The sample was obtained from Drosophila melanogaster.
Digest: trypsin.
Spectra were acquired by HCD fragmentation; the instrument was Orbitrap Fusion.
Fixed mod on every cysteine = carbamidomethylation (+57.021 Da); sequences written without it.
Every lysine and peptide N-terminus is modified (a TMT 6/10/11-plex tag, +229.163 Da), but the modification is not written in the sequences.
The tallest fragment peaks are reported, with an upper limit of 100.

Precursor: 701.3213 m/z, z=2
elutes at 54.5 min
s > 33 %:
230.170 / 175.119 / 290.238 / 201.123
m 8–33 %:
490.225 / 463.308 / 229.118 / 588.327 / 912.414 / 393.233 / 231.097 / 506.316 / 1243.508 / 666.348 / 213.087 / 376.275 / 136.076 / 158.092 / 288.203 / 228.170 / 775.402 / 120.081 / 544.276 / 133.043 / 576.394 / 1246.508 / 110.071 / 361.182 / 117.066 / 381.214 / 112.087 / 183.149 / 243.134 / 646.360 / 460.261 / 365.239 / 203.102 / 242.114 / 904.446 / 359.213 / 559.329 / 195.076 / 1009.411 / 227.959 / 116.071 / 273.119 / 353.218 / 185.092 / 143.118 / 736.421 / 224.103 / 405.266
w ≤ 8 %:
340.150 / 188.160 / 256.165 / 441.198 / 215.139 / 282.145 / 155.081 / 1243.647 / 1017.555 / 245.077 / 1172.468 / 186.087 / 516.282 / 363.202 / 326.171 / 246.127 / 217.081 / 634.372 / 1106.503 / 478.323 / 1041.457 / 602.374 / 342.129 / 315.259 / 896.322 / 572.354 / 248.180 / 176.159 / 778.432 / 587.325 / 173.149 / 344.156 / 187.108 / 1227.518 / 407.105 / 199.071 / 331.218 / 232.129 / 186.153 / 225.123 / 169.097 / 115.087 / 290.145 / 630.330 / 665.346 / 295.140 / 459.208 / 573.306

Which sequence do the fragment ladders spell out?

Precursor m/z = 701.3213, charge = 2+, neutral mass = 1400.628 Da.

y ions: C-terminus first, starting mass water plus a proton (19.018):
y1 175.119: +156.101 = R
y2 290.145: +115.026 = D
y3 361.182: +71.037 = A
y4 490.225: +129.043 = E
y(n) 896.322: +406.097 = an unread stretch
y(n) 1009.411: +113.089 = L/I
Step from the final y ion to the whole peptide (MH+): 392.22 = Y with the terminal +229.16

Stepping through the b ions from the N-terminus, beginning from a proton (1.007):
b1 393.233: +392.226 = Y with the terminal +229.16
b2 506.316: +113.083 = L/I
b3 666.348: +160.032 = C(+57.02)
b5 912.414: +246.066 = a gap that fits D + M (order open)
b6 1041.457: +129.043 = E
b(n) 1227.518: +186.061 = a gap that fits W, or A + D, or E + G (order open)
From the last b ion up to MH+ less water: 156.11 = R

So far the sequence reads YLC(246.066 Da)EADR, with masses in place of the unread parts. I and L are not distinguished.

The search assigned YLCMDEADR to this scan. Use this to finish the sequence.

MD accounts for the 246.066 gap (calc. 246.067).
Whole peptide: calculated 1400.627 Da, measured 1400.628.

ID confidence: almost certain
Peaks accounted for: 112.087 imm. R-NH3, 133.043 imm. C(cam), 136.076 imm. Y, 158.092 y_1-NH3, 175.119 y_1, 230.170 whole tag, 273.119 y_2-NH3, 290.145 y_2, 344.156 y_3-NH3, 361.182 y_3, 365.239 a_1, 393.233 b_1, 407.105 int CMD, 478.323 a_2, 490.225 y_4, 506.316 b_2, 666.348 b_3, 896.322 y_7, 912.414 b_5, 1009.411 y_8, 1041.457 b_6, 1227.518 b_8